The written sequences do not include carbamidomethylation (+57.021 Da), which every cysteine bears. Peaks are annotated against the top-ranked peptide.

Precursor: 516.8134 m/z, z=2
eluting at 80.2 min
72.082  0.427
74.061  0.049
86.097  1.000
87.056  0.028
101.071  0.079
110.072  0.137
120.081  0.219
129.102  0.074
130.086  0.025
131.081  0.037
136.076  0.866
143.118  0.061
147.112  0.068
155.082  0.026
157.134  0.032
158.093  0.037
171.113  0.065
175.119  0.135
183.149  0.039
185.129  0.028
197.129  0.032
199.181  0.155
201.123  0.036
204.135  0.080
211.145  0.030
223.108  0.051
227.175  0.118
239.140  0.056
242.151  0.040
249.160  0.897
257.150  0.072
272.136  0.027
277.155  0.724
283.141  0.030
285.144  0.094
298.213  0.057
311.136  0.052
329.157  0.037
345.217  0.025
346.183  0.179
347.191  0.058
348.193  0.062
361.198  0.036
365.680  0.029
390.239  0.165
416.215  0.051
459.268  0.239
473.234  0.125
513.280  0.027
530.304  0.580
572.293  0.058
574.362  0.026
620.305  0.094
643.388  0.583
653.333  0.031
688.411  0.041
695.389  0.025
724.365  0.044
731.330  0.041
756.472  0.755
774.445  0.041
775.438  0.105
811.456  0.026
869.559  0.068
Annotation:
175.119 → y1
346.183 → y3
459.268 → y4
530.304 → y5
643.388 → y6
756.472 → y7
869.559 → y8
277.155 → b2
390.239 → b3
574.362 → b5
158.093 → y1-17
272.136 → y2-17
329.157 → y3-17
513.280 → y5-17
249.160 → a2
143.118 → internal LG-28
157.134 → internal LA-28
171.113 → internal LG
185.129 → internal LA
199.181 → internal LL-28
227.175 → internal LL
242.151 → internal ALG
298.213 → internal LLA
86.097 → imm. L/I
87.056 → imm. N
136.076 → imm. Y
Candidate peptides:
* YLLLALGNR (firm, 99%)
Formula: C48H81N13O12 | Theoretical neutral mass: 1031.6128 Da | Mass error: -0.5 ppm | Bonds covered: 7 of 8 | Neutral mass: 1031.612 Da | Cleavage: one end was not made by the enzyme | Stretches of unproven order: G7-N8

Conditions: The sample was prepared from Methylocystis hydrogenophila. Conditions of this sample: strain: SC2; material: cells. Digest: trypsin. Data acquired on Q Exactive.